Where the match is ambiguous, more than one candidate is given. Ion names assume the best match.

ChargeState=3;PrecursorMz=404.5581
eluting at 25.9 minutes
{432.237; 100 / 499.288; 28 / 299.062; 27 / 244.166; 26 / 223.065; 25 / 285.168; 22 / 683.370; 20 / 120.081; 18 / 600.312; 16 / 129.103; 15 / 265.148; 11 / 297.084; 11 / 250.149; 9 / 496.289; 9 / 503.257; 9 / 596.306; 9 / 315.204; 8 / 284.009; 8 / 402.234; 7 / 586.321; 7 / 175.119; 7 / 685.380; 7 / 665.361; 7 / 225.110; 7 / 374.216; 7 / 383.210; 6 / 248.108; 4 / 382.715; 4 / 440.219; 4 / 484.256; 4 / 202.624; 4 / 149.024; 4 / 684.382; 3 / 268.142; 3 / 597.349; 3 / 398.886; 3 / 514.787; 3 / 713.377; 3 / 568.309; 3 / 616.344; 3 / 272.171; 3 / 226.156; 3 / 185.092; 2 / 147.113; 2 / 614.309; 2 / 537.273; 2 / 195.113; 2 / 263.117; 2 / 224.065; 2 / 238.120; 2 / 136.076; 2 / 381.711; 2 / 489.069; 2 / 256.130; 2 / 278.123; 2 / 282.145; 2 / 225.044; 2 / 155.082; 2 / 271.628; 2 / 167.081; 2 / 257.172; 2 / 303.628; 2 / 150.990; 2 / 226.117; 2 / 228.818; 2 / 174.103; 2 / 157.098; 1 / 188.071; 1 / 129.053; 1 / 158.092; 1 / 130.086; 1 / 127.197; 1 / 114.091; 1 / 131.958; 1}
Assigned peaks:
mz,ion
432.237,b3
499.288,y5
244.166,y2
285.168,b2
683.370,y7
120.081,F immonium
129.103,y1-18
265.148,b4^2+
250.149,y5^2+
315.204,y3
402.234,y4
586.321,y6
685.380,a6
665.361,y7-18
268.142,b2-17
398.886,p-17^3+
713.377,b6
568.309,y6-18
226.156,y2-18
185.092,PS internal
147.113,y1
195.113,PP internal
238.120,PSA-18 internal
381.711,y8-18^2+
256.130,PSA internal
282.145,PPS internal
167.081,PS-18 internal
257.172,a2
157.098,PS-28 internal
130.086,y1-17
Interpretation: RQFPPSPSAPK (prob. 0.99)
Modifications: none | Molecular formula: C55H86N16O15 | Error: +5.4 ppm | Cleavages seen: 9 of 10 | Species: Homo sapiens | Precursor neutral mass: 1210.652 Da | Order not shown by the fragments: R1-Q2

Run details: The biological source of the sample is Homo sapiens. The peptides come from proteins digested with trypsin. How were the ions fragmented? By HCD.